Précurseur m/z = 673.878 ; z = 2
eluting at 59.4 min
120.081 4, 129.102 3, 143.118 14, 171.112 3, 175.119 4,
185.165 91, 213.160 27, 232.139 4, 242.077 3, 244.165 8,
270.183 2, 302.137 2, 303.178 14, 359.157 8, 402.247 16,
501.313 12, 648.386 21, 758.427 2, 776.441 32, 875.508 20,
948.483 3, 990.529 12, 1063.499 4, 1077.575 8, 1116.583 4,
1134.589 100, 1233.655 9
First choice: IVGSDVQFVVAGR (confidence 99%)
Formula: C60H99N17O18
Backbone bonds with an ion: 12 of 12
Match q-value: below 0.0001
From protein: tRNA pseudouridine synthase A (truA, A0AAD3X1E5)
Order taken from the database: none
Ion assignments:
immonium F: 120.081
int(VA-CO): 143.118
int(VA): 171.112
y1: 175.119
a2: 185.165
b2: 213.160
y2: 232.139
b3: 270.183
int(SDV): 302.137
y3: 303.178
int(VGSD): 359.157
y4: 402.247
y5: 501.313
y6: 648.386
y7: 776.441
y8: 875.508
y9: 990.529
y10: 1077.575
y11-H2O: 1116.583
y11: 1134.589
y12: 1233.655

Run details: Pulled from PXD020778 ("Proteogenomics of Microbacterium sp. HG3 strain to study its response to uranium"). The specimen is from Microbacterium sp. Experimental condition: strain: HG3. Peptides were produced with trypsin as the protease. The mass spectrometer was Q Exactive HF.